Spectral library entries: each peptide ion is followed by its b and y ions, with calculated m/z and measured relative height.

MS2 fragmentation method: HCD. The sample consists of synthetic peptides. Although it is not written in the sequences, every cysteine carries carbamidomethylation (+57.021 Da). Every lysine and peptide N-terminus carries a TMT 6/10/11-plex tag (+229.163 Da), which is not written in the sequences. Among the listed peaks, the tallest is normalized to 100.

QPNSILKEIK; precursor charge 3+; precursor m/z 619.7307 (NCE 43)
358.229 100 b1
376.276 42 y1
455.282 2 b2
488.334 8 y4^2
489.360 26 y2
544.876 10 y5^2
569.324 6 b3
601.418 6 y6^2
618.402 23 y3
620.395 20 b7^2
644.934 8 y7^2
656.357 12 b4
684.916 6 b8^2
701.955 8 y8^2
741.458 8 b9^2
750.482 53 y9^2
769.441 8 b5
975.660 5 y4
1088.744 5 y5
1201.828 1 y6
1402.903 1 y8

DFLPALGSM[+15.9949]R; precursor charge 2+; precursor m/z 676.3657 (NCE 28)
175.119 39 y1
322.154 2 y2
345.197 78 b1
409.186 3 y3
466.208 5 y4
492.266 41 b2
579.292 3 y5
605.350 100 b3
702.402 4 b4
747.382 34 y7
773.440 17 b5
860.466 8 y8
886.524 15 b6
943.545 17 b7
1007.534 9 y9
1030.577 5 b8

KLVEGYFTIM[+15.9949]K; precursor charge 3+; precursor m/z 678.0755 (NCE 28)
262.159 4 y2^2
294.218 9 b1^2
318.701 18 y3^2
350.760 16 b2^2
369.225 15 y4^2
376.276 32 y1
400.294 51 b3^2
442.759 15 y5^2
464.815 64 b4^2
493.326 20 b5^2
523.311 50 y2
574.858 95 b6^2
587.428 3 b1
636.395 23 y3
648.392 100 b7^2
698.916 74 b8^2
700.512 1 b2
737.443 23 y4
755.458 27 b9^2
799.581 2 b3
828.975 6 b10^2
884.511 9 y5
928.623 2 b4
985.645 2 b5
1047.575 1 y6
1104.596 4 y7
1148.708 4 b6
1233.639 2 y8
1295.776 2 b7

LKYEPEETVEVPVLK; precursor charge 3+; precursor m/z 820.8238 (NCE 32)
343.244 15 y4^2
350.760 1 b2^2
376.276 11 y1
392.778 2 y5^2
432.291 1 b3^2
489.360 17 y2
496.813 16 b4^2
545.339 2 b5^2
588.428 6 y3
609.860 7 b6^2
674.382 18 b7^2
685.481 93 y4
700.512 1 b2
724.906 34 b8^2
774.440 27 b9^2
784.549 11 y5
838.961 100 b10^2
863.576 1 b3
888.495 34 b11^2
913.592 12 y6
992.618 6 b4
1012.660 3 y7
1113.708 2 y8
1347.756 2 b7
1448.804 1 b8
1468.846 2 y11
1676.915 3 b10
1775.983 3 b11